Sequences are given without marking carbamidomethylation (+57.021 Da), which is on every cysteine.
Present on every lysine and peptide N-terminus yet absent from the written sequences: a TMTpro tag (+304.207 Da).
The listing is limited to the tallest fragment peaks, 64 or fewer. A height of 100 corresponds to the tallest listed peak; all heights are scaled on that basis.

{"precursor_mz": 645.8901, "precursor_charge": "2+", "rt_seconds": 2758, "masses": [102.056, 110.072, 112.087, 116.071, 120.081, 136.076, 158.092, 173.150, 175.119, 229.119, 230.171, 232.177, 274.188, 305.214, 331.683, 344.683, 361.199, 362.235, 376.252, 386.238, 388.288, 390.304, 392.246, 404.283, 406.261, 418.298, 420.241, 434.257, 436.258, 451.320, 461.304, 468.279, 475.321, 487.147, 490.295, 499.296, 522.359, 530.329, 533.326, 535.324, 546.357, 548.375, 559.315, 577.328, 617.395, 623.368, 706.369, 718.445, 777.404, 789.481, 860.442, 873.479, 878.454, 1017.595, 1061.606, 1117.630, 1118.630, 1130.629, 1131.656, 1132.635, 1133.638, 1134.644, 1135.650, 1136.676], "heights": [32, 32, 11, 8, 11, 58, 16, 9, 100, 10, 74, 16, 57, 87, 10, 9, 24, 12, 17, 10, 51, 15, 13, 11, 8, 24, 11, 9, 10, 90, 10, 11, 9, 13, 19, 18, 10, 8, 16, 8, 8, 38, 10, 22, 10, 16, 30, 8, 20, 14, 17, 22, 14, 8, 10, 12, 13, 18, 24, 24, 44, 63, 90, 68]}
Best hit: IGAATAVEVR - 99%
Chemical formula: C50[13C]7H100N14[15N]2O17
Theoretical neutral mass: 1289.7628 Da
Bond coverage: 8 of 9
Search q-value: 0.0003
Precursor neutral mass: 1289.766 Da
Ion assignments: imm E at 102.056, imm R-17 at 112.087, y1-17 at 158.092, y1 at 175.119, y2 at 274.188, whole tag at 305.214, a1 at 390.304, b1 at 418.298, b2 at 475.321, b3 at 546.357, b4 at 617.395, b5 at 718.445, b6 at 789.481, y9 at 873.479, b8 at 1017.595

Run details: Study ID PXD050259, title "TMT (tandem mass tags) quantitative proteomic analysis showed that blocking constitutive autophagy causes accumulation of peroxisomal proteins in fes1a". Sample source (organism): Arabidopsis thaliana. Sample conditions: material: seedlings; medium: MS solid medium. Enzyme used for proteolysis: trypsin. The measurements used Q Exactive HF as the mass spectrometer and HCD for fragmentation.